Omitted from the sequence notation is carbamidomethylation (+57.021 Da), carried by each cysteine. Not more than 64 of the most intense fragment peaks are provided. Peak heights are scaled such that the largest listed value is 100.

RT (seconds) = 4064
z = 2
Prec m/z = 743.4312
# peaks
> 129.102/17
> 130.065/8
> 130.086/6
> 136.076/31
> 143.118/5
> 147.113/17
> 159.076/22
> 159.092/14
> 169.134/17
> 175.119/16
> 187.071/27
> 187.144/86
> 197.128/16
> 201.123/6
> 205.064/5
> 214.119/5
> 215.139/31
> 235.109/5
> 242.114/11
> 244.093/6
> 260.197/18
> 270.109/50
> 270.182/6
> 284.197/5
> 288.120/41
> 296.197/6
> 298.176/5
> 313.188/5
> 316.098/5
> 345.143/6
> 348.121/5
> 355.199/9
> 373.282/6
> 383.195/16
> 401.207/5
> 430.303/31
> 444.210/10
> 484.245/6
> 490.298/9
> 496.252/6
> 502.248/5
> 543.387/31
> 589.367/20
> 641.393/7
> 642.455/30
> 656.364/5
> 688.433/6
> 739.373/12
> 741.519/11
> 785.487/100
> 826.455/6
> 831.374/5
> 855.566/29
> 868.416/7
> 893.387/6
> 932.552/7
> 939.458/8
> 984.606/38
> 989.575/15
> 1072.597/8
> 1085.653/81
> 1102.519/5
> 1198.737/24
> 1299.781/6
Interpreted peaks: 147.113 -> y1+ | 260.197 -> y2+ | 373.282 -> y3+ | 430.303 -> y4+ | 543.387 -> y5+ | 642.455 -> y6+ | 741.519 -> y7+ | 855.566 -> y8+ | 984.606 -> y9+ | 1085.653 -> y10+ | 1198.737 -> y11+ | 1299.781 -> y12+ | 187.071 -> b2+ | 288.120 -> b3+ | 401.207 -> b4+ | 502.248 -> b5+ | 129.102 -> y1-H2O+ | 130.086 -> y1-NH3+ | 641.393 -> y12-H2O++ | 270.109 -> b3-H2O+ | 383.195 -> b4-H2O+ | 484.245 -> b5-H2O+ | 159.076 -> a2+ | 187.144 -> int TL-CO | 197.128 -> int TL-H2O | 214.119 -> int NV | 215.139 -> int TL | 244.093 -> int EN | 270.182 -> int VLG | 284.197 -> int LGL | 313.188 -> int NVV | 345.143 -> int TEN | 444.210 -> int TENV
Peptide: DATLTENVVLGLLK (confidence 99%)
Mods: none; Molecular formula: C66H116N16O22; Theoretical neutral mass: 1484.8450 Da; Cleavages seen: 12 of 13; Neutral mass: 1484.848 Da; Order not fixed by the main ion series: D1-A2

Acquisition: Conditions of this sample: organism: Meandrina meandrites; material: coral nubbin (tissue with skeleton). The proteins were cleaved with trypsin. Analysis was carried out on Orbitrap Fusion Lumos.